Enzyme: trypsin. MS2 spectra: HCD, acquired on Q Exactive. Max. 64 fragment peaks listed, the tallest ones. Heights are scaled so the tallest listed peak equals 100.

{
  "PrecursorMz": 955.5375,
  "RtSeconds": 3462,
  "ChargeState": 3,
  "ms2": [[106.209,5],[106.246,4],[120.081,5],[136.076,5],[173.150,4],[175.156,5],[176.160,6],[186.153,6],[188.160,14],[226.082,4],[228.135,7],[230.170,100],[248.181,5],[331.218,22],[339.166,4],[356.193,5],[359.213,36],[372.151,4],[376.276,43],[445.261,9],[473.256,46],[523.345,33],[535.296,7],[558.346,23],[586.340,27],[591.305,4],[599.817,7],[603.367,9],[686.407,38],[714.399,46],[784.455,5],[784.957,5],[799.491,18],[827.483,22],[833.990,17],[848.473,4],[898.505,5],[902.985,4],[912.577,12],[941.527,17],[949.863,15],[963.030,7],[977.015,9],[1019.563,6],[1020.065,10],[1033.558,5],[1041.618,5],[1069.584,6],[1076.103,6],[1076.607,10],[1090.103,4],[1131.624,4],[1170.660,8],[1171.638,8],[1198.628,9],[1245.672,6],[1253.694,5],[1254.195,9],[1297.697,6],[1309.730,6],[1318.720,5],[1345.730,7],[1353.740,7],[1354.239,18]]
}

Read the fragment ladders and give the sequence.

Precursor neutral mass is 2863.591 Da (m/z 955.5375, charge state 3+).

We read the y series from the C-terminus, starting from water plus a proton (19.018):
y1 376.276: +357.258 = K(+229.16)
y2 523.345: +147.069 = F
y3 686.407: +163.062 = Y
y4 799.491: +113.084 = L/I
y5 912.577: +113.086 = L/I
y6 1041.618: +129.041 = E
y7 1170.660: +129.042 = E
MH+ - last y ion: 1693.94 = a stretch of undetermined residues

Series: b; read from: N-terminus; start: a proton (1.007):
b1 359.213: +358.206 = E with the terminal +229.16
b2 473.256: +114.043 = N
b3 586.340: +113.084 = L/I
b4 714.399: +128.059 = Q
b5 827.483: +113.084 = L/I
b6 941.527: +114.044 = N
b7 1069.584: +128.057 = Q
b8 1198.628: +129.044 = E
b9 1297.697: +99.069 = V

Given the precursor mass, the b ion at 1297.697 and the y ion at 1170.660 break bonds that are 397.25 apart: a stretch of undetermined residues

Together the steps give (+229.16)-ENLQLNQEV[gap 397.25]EELLYFK(+229.16), with each open stretch written as its mass. Leu and Ile weigh the same, so both are written L.

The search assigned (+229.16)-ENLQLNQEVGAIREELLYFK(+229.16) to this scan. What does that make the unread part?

GAIR weighs 397.244, for the gap of 397.25.
Whole peptide: calculated 2863.585 Da, measured 2863.591.

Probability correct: 99%
Peak identities:
120.081: imm F
136.076: imm Y
228.135: internal-NL
230.170: intact tag
331.218: a1
356.193: internal-NLQ
359.213: b1
372.151: internal-NQE
376.276: y1
445.261: a2
473.256: b2
523.345: y2
558.346: a3
586.340: b3
686.407: y3
714.399: b4
784.455: y11^2
784.957: y11^2 iso1
799.491: y4
827.483: b5
833.990: y12^2
898.505: y13^2
912.577: y5
941.527: b6
949.863: precursor-NH3^3
977.015: b15^2
1019.563: y15^2
1020.065: y15^2 iso1
1033.558: b16^2
1041.618: y6
1069.584: b7
1076.103: y16^2
1076.607: y16^2 iso1
1090.103: b17^2
1131.624: y17-NH3^2
1170.660: y7
1171.638: b18^2
1198.628: b8
1253.694: y19^2
1254.195: y19^2 iso1
1297.697: b9
1309.730: y8-NH3